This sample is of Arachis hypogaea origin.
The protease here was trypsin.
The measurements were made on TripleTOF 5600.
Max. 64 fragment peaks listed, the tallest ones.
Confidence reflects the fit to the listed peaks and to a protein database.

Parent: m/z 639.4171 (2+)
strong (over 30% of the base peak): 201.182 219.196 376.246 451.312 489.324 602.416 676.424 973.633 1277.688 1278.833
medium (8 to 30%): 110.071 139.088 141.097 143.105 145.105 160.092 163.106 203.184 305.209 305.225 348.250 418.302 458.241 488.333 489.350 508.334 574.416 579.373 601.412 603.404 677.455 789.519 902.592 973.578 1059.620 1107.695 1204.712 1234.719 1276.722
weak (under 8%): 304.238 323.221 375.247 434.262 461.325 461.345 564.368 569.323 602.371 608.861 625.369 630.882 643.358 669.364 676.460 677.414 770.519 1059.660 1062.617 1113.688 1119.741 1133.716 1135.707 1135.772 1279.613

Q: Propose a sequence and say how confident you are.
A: [iTRAQ8plex]-AILPAGK[iTRAQ8plex]
Estimated probability: 0.99
Other possibilities: none

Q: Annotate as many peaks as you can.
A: tag ion (305.21), a1+ (348.25), b1+ (376.25), y1+ (451.31), a2+ (461.35), b2+ (489.32), y2+ (508.33), a3+ (574.42), y3+ (579.37), b3+ (602.42), y4+ (676.42), b5+ (770.52), y5+ (789.52), y6+ (902.59)

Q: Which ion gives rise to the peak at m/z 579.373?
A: The identity of the m/z 579.373 peak is y3+: the last 3 residues (AGK), charge 1+.

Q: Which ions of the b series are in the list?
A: b1, b2, b3 and b5.

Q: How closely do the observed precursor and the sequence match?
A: The error is -10.3 ppm, given a calculated m/z of 639.4237.